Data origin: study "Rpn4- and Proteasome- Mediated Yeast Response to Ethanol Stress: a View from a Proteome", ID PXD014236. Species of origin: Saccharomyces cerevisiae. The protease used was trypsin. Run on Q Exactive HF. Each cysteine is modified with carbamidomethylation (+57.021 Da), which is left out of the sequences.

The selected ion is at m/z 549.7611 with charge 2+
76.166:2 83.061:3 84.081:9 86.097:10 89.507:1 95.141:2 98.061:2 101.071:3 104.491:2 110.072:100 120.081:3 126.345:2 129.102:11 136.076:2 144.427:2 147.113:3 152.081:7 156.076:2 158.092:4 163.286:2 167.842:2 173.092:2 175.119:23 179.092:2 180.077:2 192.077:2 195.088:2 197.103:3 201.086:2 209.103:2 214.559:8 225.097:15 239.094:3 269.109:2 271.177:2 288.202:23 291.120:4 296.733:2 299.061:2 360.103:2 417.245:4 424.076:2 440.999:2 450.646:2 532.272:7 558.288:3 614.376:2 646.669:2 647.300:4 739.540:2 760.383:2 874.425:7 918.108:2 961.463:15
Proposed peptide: HSNIDDEIR
How sure: 0.99
Modifications: none
Theoretical neutral mass: 1097.5102 Da
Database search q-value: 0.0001
Protein: Multiple RNA-binding domain-containing protein 1 (MRD1, Q06106)
Species: Saccharomyces cerevisiae
Annotated peaks: 175.119 (y1); 288.202 (y2); 417.245 (y3); 532.272 (y4); 647.300 (y5); 760.383 (y6); 874.425 (y7); 961.463 (y8); 225.097 (b2); 158.092 (y1-17); 271.177 (y2-17); 197.103 (a2); 360.103 (internal-DDE); 86.097 (immonium L/I); 110.072 (immonium H)